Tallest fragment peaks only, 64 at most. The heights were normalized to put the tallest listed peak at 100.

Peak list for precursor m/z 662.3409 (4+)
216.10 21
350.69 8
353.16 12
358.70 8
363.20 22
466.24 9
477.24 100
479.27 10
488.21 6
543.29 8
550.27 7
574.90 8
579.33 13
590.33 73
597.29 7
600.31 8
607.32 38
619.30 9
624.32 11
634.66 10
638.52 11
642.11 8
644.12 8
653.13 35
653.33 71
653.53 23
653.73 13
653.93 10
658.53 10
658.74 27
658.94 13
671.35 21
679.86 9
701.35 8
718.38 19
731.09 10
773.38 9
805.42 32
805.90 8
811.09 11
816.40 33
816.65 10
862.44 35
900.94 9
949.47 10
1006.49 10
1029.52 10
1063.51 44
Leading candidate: SQHLLHLQQQQK[GG]GGSGSQINSTR [firm, 99%]
Modified residues: a diglycine remnant of ubiquitin on K12; Bonds covered: 18 of 22; From protein: mRNA decay activator protein ZFP36L2 (Zfp36l2, P23949); Species: Mus musculus
Ions assigned: {"y3": 363.20, "y4": 477.24, "y5": 590.33, "y6": 718.38, "y7": 805.42, "y8": 862.44, "y9": 949.47, "y10": 1006.49, "y11": 1063.51, "y12++": 653.33, "y21+++": 811.09, "b2": 216.10, "b3": 353.16, "b4": 466.24, "b5": 579.33, "b6++": 358.70, "b8++": 479.27, "b9++": 543.29, "b10++": 607.32, "b11++": 671.35, "y6-NH3": 701.35, "y6-H2O++": 350.69, "y16-NH3++": 900.94}

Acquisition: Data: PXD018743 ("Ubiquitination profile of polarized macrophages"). Source species: Mus musculus. Experimental condition: material: macrophages; treatment: vehicle (PBS); extract: K-ε-GG ubiquitin remnant peptide enrichment. Proteins were digested with trypsin. Tandem mass spectra were obtained on Q Exactive by means of HCD fragmentation.